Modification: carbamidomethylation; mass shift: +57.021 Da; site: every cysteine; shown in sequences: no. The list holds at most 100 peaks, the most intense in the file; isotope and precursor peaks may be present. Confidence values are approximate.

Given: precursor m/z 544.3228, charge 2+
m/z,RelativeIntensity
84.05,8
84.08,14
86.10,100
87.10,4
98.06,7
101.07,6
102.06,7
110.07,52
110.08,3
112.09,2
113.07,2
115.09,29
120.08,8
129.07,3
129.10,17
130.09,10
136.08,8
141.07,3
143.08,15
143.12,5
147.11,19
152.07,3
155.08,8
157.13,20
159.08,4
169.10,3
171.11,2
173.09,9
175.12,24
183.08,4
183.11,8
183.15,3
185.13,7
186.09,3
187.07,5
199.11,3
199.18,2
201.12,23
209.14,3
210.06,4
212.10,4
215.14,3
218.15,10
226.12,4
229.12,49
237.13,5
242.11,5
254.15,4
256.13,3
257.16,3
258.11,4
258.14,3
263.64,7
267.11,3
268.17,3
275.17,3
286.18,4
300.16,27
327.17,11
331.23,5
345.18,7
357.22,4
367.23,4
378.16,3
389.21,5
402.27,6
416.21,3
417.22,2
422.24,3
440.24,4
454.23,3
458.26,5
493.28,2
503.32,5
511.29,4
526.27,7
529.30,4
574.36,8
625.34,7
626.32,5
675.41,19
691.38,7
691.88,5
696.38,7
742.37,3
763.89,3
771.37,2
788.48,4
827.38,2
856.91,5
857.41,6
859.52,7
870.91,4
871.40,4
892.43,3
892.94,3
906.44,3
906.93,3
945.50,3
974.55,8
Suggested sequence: IDALTATAIAK (firm, 99%)
Modified residues: none; Precursor mass error: +2.4 ppm; Bond coverage: 10 of 10; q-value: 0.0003; Residues the ladder does not order: none
Interpreted peaks: 84.08: immonium K-NH3, 86.10: immonium L/I, 87.10: immonium L/I 13C, 129.10: y1-H2O, 130.09: y1-NH3, 147.11: y1, 201.12: a2, 218.15: y2, 229.12: b2, 268.17: int(ALT-H2O), 286.18: int(ALT), 300.16: b3, 331.23: y3, 345.18: int(TATA), 402.27: y4, 503.32: y5, 574.36: y6, 675.41: y7, 788.48: y8, 859.52: y9, 974.55: y10

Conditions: Species listed for the study: Caenorhabditis elegans and Homo sapiens. Protease: trypsin. Fragment spectra were generated by HCD and measured on Q Exactive HF.